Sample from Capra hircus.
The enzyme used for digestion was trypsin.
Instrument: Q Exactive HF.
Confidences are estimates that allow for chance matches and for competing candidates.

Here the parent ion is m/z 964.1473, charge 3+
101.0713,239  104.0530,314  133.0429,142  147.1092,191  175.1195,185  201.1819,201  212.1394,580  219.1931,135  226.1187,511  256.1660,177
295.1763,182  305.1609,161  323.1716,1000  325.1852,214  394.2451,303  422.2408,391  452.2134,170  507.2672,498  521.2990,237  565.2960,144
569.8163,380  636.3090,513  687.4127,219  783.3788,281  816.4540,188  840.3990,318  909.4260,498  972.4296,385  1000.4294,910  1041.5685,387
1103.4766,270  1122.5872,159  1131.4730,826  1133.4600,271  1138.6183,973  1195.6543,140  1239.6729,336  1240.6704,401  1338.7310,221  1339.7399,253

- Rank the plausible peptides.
  (itraq8)-SDEFGC(cam)MPPQVVTPPQELIQASR
Confidence: 99%

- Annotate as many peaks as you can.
  323.17 is internal-PPQ, 1138.62 is y10, 1000.43 is b6, 1131.47 is b7, 636.31 is b3, 226.12 is internal-PQ, 507.27 is b2, 1240.67 is y11 iso1, 422.24 is internal-PPQV, 1041.57 is y9, 972.43 is a6, 569.82 is y10++, 1239.67 is y11, 840.40 is b5, 104.05 is imm M, 783.38 is b4, 1103.48 is a7, 1339.74 is y12 iso1, 101.07 is imm Q, 1338.73 is y12, 687.41 is y6, 325.19 is internal-PQV, 816.45 is y7, 175.12 is y1, 452.21 is internal-PPQE, 565.30 is internal-PPQEL, 133.04 is imm C(cam)

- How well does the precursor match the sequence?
  Calculated m/z 964.1509 implies an error of -3.7 ppm.

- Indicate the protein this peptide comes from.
  Basement membrane-specific heparan sulfate proteoglycan core protein (A0A8C2SDJ3), residues 398 to 420 (shared; other genes: 1).

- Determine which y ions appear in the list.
  y1, y6, y7, y9, y10, y11 and y12.